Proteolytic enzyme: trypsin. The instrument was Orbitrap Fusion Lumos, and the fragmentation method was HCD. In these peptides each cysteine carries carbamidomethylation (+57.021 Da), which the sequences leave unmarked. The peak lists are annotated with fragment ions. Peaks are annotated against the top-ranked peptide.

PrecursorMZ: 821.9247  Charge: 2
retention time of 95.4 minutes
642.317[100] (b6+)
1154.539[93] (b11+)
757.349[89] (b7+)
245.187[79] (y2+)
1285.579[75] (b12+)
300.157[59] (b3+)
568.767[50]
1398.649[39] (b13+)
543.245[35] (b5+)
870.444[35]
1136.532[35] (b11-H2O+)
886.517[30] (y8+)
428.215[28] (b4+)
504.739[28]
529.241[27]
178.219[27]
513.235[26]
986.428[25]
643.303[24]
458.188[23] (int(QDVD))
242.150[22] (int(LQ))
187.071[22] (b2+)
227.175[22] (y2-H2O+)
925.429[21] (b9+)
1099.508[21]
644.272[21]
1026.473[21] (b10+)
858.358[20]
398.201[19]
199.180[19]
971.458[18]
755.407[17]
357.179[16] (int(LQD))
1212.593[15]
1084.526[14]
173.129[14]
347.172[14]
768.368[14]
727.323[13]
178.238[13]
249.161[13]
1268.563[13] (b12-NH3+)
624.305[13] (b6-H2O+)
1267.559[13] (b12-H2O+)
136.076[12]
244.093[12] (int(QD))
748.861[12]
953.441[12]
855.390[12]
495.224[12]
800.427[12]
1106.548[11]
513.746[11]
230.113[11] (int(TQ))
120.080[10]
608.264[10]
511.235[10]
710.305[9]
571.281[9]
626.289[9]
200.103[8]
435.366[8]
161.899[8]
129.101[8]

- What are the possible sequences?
  DALQDVDPATQMLLL
Confidence: 0.99

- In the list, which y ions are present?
  y2 and y8.

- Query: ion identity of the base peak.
  Ion: b6+. m/z: 642.317. Corresponds to the first 6 residues (DALQDV), charge 1+.